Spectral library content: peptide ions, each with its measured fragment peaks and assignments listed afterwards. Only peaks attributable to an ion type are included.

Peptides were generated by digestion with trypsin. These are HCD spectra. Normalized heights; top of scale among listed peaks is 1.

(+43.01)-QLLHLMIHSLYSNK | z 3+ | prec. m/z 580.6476
101.07/0.12 imm(Q)
104.05/0.14 imm(M)
110.07/1.00 imm(H)
129.10/0.43 y1-H2O
130.09/0.16 y1-NH3
136.08/0.22 imm(Y)
144.08/0.14 a1
147.11/0.20 y1
172.07/0.48 b1
201.12/0.07 internal SL
217.14/0.23 internal LM-CO
223.16/0.15 internal LH-CO
245.13/0.07 internal LM
251.15/0.21 internal LH
261.16/0.09 y2
285.16/0.16 b2
348.19/0.12 y3
364.23/0.10 internal LLH
495.27/0.07 internal LHLM
511.25/0.07 y4
518.27/0.07 b4-NH3
550.29/0.12 b9-NH3^2+
624.34/0.06 y5
648.38/0.07 b5
671.85/0.13 y11^2+
711.37/0.20 y6
848.43/0.10 y7
961.51/0.06 y8
1092.55/0.10 y9
1205.63/0.08 y10
ID confidence: probable, 85%